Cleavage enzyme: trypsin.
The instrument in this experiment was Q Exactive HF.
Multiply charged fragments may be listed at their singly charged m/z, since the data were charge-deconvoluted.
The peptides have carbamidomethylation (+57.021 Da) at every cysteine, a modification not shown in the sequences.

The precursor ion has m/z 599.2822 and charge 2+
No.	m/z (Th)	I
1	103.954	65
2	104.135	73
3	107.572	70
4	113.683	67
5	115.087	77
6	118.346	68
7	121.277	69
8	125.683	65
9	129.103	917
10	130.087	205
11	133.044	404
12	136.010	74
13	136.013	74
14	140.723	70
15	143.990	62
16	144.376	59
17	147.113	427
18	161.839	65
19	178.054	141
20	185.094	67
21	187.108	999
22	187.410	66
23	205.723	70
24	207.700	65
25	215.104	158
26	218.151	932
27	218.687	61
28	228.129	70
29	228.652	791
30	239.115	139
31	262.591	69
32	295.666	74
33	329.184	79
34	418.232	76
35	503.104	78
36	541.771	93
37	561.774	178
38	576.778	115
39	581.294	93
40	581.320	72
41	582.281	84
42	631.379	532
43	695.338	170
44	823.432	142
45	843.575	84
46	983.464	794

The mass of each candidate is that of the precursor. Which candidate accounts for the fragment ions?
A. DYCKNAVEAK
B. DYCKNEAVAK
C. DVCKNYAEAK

C
The b and y ions that match come to 3 for A, 3 for B and 9 for C.

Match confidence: 99%
Peaks accounted for: 147.11 = y1, 218.15 = y2, 418.23 = y4, 581.29 = y5, 695.34 = y6, 823.43 = y7, 983.46 = y8, 541.77 = y9²⁺, 215.10 = b2, 129.10 = y1-H2O, 130.09 = y1-NH3, 329.18 = y3-H2O, 187.11 = a2, 133.04 = Imm-C(cam)